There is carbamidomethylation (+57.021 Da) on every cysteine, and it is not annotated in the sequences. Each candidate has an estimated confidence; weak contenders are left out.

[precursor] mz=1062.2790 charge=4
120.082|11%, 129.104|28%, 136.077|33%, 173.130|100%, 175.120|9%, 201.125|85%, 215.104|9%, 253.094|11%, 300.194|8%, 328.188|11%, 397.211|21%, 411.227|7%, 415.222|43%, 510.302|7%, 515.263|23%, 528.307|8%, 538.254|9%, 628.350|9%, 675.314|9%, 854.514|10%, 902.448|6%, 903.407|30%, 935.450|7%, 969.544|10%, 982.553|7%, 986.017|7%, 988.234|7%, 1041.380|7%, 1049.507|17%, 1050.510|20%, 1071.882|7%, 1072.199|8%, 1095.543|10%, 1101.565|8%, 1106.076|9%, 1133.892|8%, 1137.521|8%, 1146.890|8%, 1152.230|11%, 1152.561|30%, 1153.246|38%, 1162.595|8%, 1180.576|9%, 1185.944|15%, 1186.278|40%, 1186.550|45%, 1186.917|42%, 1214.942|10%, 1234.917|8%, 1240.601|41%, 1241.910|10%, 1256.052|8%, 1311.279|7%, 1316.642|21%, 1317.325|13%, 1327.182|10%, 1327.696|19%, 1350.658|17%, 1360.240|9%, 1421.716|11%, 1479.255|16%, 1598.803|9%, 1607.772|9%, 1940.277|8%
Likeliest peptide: SIVDLYTGNAEEDADTKTLLLNIFQDTKSFPMHFDEK
Assignment confidence: 90%
Modifications: none; Calculated monoisotopic mass: 4245.0464 Da; Error: +9.5 ppm; Matched intensity: 44%; From protein: ERO1-like protein beta (ERO1B, Q86YB8); Observed mass: 4245.087 Da
Peak labels: a2+ = 173.13; b2+ = 201.13; b4+ = 415.22; imm. Y = 136.08; y30+++ M+1 = 1152.56; y7+ = 903.41; y1-H2O+ = 129.10; b4-H2O+ = 397.21; imm. F = 120.08; IVD internal = 328.19; y30+++ = 1152.23; y22++ = 1327.18; b29++ = 1598.80; y5+ = 675.31; y4+ = 538.25; b22-NH3++ = 1180.58; b3+ = 300.19; b5+ = 528.31; y9+ = 1137.52; b5-H2O+ = 510.30; y15++ = 935.45

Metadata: The sample was obtained from Homo sapiens. Enzymatic digestion was performed using trypsin. MS/MS fragmentation: HCD.